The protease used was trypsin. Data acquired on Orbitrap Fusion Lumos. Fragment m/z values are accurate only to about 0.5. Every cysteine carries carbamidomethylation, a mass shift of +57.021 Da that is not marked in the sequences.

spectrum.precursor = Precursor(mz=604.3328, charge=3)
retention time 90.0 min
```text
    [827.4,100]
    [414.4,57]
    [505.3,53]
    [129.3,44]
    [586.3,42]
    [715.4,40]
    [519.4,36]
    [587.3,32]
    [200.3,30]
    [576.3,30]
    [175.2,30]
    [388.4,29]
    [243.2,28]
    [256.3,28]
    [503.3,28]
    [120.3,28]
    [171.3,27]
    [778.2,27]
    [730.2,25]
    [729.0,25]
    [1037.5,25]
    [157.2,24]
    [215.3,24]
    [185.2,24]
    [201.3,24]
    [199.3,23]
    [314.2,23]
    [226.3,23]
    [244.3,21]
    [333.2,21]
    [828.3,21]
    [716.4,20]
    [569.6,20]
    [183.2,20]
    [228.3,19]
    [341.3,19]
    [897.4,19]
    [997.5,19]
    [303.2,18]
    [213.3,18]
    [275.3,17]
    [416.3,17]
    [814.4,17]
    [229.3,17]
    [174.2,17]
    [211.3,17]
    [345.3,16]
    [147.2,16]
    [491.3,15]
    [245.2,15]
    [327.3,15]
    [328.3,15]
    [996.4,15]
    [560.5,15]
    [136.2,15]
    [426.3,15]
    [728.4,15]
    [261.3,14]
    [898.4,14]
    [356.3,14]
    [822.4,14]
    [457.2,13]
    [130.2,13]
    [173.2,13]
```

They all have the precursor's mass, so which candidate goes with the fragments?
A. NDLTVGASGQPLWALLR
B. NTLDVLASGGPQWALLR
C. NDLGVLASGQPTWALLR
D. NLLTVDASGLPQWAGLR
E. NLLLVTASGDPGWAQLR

D; NLLTVDASGLPQWAGLR.

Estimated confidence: 98%
Ions assigned: y3^2 (173.2), y1 (175.2), b2 (228.3), y3-H2O (327.3), b3 (341.3), y3 (345.3), y7^2 (414.4), y4 (416.3), y6 (730.2), b8 (814.4), y7 (827.4), y7 13C (828.3), y9 (997.5)